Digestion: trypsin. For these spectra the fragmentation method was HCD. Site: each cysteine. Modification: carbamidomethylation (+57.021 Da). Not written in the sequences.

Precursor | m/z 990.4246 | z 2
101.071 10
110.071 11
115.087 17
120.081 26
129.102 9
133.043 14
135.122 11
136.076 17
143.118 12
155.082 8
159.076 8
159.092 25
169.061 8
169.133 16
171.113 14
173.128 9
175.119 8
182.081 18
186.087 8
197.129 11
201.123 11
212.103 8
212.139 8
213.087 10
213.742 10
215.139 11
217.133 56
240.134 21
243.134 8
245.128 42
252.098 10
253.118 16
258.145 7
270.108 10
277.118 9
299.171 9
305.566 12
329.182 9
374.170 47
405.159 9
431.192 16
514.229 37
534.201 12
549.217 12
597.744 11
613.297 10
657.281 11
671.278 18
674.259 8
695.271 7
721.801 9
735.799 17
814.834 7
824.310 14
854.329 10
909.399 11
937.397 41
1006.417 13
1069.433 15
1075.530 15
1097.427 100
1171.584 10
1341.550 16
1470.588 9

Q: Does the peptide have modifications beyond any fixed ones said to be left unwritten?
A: No, nothing to report.

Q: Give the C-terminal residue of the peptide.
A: Tyrosine (Y)

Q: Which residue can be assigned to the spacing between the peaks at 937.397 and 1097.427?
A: Subtraction gives 160.030, which matches the residue mass of cysteine (C) with carbamidomethylation (160.031).

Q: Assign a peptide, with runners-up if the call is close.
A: GWGPHCEICPFEGTVAY (near certain)

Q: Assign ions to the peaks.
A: 1097.427 (b9+) | 374.170 (PFE internal) | 937.397 (b8+) | 120.081 (imm(F)) | 159.092 (imm(W)) | 240.134 (GTV-H2O internal) | 182.081 (y1+) | 671.278 (b11++) | 735.799 (b12++) | 136.076 (imm(Y)) | 1341.550 (b11+) | 431.192 (PFEG internal) | 253.118 (y2+) | 1069.433 (a9+) | 824.310 (b7+) | 133.043 (imm(C(cam))) | 534.201 (CPFE internal) | 549.217 (b9++) | 597.744 (b10++) | 909.399 (a8+) | 110.071 (imm(H)) | 1470.588 (b12+) | 405.159 (CPF internal) | 329.182 (GTVA internal) | 258.145 (GTV internal) | 814.834 (b14++) | 695.271 (b6+)